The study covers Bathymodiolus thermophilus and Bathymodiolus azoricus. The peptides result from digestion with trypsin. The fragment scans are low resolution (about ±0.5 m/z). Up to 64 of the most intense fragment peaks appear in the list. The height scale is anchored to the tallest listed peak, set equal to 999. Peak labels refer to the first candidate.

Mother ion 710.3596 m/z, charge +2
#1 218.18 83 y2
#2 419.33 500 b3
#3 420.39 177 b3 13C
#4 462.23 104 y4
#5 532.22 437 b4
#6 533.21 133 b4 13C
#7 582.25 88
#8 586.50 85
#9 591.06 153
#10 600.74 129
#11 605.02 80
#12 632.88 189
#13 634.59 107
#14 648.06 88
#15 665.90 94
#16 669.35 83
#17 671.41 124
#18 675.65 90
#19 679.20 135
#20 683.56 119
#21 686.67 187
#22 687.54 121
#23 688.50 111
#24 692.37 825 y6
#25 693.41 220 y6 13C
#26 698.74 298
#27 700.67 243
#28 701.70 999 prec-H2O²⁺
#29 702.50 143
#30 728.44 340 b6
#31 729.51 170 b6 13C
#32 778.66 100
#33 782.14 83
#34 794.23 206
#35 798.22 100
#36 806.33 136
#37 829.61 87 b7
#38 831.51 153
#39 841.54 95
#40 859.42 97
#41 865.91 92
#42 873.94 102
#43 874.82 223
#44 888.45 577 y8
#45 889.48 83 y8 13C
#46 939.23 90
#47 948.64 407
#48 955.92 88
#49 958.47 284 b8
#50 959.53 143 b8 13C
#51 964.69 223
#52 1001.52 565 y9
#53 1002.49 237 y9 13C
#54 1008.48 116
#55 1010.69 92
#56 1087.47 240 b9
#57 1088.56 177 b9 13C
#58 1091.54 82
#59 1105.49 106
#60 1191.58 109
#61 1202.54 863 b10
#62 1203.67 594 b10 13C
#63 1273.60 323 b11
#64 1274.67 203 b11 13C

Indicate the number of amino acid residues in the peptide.
Residues: 12.

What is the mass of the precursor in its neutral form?
Taking the proton mass 1.00728 off the m/z and then multiplying by 2 gives 1418.705 Da.

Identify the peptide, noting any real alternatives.
RFDIPVTEEDAK
Conf.: 0.99

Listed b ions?
b3, b4, b6, b7, b8, b9, b10 and b11.

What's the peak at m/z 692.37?
The ion at m/z 692.37 is y6, corresponding to the last 6 residues (TEEDAK), charge 1+.

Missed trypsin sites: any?
Missed cleavages: 1; C-terminal to R1.